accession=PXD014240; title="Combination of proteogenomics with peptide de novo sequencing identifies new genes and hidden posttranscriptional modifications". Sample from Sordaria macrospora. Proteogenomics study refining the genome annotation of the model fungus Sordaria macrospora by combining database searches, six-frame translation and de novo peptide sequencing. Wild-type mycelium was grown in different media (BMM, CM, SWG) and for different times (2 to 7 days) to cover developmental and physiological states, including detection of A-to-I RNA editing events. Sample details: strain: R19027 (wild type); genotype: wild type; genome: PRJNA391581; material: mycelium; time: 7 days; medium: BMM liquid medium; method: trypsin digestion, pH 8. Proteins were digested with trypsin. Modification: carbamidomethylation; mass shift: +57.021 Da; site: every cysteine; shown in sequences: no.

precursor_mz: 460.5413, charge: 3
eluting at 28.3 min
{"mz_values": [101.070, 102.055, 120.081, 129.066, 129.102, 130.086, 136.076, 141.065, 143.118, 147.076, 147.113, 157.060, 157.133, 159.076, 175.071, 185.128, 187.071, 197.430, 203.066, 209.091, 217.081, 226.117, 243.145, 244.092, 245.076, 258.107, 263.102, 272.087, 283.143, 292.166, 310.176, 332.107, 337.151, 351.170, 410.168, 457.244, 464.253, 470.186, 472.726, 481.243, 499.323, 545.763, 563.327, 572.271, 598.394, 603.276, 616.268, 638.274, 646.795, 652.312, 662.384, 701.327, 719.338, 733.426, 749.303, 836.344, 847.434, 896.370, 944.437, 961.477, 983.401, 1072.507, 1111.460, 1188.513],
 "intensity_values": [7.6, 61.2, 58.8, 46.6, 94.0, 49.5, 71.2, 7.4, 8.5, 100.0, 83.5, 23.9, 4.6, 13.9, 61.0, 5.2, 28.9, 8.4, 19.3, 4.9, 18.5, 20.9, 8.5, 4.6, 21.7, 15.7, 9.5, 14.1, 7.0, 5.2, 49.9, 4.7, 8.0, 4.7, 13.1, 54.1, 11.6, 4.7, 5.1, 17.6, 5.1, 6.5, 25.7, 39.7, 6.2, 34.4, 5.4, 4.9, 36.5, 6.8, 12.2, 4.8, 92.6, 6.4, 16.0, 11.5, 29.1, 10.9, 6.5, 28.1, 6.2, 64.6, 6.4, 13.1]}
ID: SSDENKFDFYK (99%)
Calculated monoisotopic mass: 1378.6041 Da
Precursor mass error: -1.5 ppm
Share of listed intensity explained: 79%
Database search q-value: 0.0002
Taxon: Sordaria macrospora
Measured neutral mass: 1378.602 Da
Identified fragments: Imm-E = 102.06 | Imm-F = 120.08 | y_1-18 = 129.10 | y_1-17 = 130.09 | Imm-Y = 136.08 | a_2 = 147.08 | y_1 = 147.11 | b_2-18 = 157.06 | b_2 = 175.07 | int SD = 203.07 | int DE-28 = 217.08 | int NK = 243.15 | int EN = 244.09 | int DE = 245.08 | int FD = 263.10 | b_3-18 = 272.09 | y_2-18 = 292.17 | y_2 = 310.18 | int SDE = 332.11 | y_5-18^2 = 351.17 | int FDF = 410.17 | y_3 = 457.24 | y_7-17^2 = 472.73 | y_7^2 = 481.24 | y_8^2 = 545.76 | y_4 = 572.27 | y_9^2 = 603.28 | y_10-17^2 = 638.27 | y_10^2 = 646.80 | y_5-18 = 701.33 | y_5 = 719.34 | y_6 = 847.43 | y_7 = 961.48 | y_8-18 = 1072.51 | y_9-17 = 1188.51